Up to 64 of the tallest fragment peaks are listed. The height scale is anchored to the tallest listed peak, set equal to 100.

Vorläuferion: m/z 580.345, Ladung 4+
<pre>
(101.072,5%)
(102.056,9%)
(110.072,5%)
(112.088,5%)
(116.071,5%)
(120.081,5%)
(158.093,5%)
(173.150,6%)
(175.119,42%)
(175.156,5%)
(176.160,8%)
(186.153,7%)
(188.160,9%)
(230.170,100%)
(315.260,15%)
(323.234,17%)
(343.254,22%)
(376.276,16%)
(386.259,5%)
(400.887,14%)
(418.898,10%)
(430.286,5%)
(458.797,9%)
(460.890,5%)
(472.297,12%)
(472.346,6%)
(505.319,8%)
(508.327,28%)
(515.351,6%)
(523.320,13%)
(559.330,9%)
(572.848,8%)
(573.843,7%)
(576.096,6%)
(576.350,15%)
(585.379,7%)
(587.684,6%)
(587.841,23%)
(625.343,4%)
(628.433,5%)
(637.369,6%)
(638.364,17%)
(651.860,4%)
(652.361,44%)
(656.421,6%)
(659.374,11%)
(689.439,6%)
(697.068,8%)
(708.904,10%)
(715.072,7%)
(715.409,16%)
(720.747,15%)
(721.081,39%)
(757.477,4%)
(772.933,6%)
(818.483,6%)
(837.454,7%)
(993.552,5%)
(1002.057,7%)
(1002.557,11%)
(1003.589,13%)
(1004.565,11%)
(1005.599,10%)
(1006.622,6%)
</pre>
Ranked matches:
- (tmt)-LSEK(tmt)EEEIQELK(tmt)R [99%]
Molecular formula: C93[13C]12H179N22[15N]3O32
Bond coverage: 11 of 12
Neutral mass: 2317.351 Da
Fragment ions: imm Q (101.072), imm E (102.056), imm R-17 (112.088), y1-17 (158.093), y1 (175.119), intact tag (230.170), a1 (315.260), y3^2+ (323.234), b1 (343.254), b2 (430.286), b4^2+ (458.797), y6^2+ (508.327), y2-17 (515.351), b5^2+ (523.320), b3 (559.330), y7^2+ (572.848), b6^2+ (587.841), y3-17 (628.433), y8^2+ (637.369), b7^2+ (652.361), y12^3+ (659.374), b8^2+ (708.904), y4-17 (757.477), b9^2+ (772.933), b10^2+ (837.454)

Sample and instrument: Taxon: Mus musculus. Sample details: strain: C57BL/6 background; material: tibialis anterior muscle; health: mixed: healthy and Duchenne muscular dystrophy models; time: 16 weeks of age; multiplexed genotypes: wild type, mdx, mdx52 (3 mice each); fraction: IEF fraction 66. Digested with trypsin. Instrument and fragmentation method: Q Exactive, HCD.